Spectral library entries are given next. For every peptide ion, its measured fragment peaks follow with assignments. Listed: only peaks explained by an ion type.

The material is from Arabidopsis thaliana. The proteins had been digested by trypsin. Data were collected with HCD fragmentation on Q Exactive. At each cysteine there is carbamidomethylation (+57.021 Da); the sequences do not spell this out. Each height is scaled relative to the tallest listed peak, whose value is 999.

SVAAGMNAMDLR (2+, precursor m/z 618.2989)
{104.05, 41} imm(M)|{115.09, 58} int AA-CO|{143.08, 71} int AA|{159.11, 999} a2+|{175.12, 140} y1+|{187.11, 659} b2+|{200.10, 71} int AAG|{258.15, 434} b3+|{288.20, 632} y2+|{432.16, 40} int NAMD|
{534.27, 149} y4+|{605.31, 171} y5+|{702.33, 58} b8+|{719.35, 324} y6+|{850.40, 157} y7+|{890.38, 41} y8-NH3+|{907.42, 683} y8+|{978.45, 376} y9+|{1049.50, 442} y10+
Probability correct: 0.99

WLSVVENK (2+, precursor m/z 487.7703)
{129.10, 374} y1-H2O+|{147.11, 179} y1+|{159.09, 747} imm(W)|{261.16, 501} y2+|{272.18, 744} a2+|{300.19, 914} int LSV|{372.19, 280} y3-H2O+|{387.20, 999} b3+|{390.20, 212} y3+|{675.37, 592} y6+|
{788.45, 263} y7+
Probability correct: 0.99

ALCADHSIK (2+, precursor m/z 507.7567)
{110.07, 68} imm(H)|{129.10, 246} y1-H2O+|{130.09, 167} y1-NH3+|{133.04, 297} imm(C(cam))|{147.11, 471} y1+|{157.13, 999} a2+|{185.13, 190} b2+|{225.10, 73} int HS|{345.16, 62} b3+|{347.10, 55} int CAD|
{347.23, 92} y3+|{407.18, 109} y7-NH3++|{411.16, 60} int ADHS|{415.70, 334} y7++|{472.24, 110} y8++|{484.17, 91} int CADH|{484.29, 251} y4+|{599.32, 146} y5+|{652.34, 55} y6-H2O+|{670.35, 339} y6+|
{812.37, 116} y7-H2O+|{813.36, 78} y7-NH3+|{830.38, 723} y7+
Probability correct: 0.99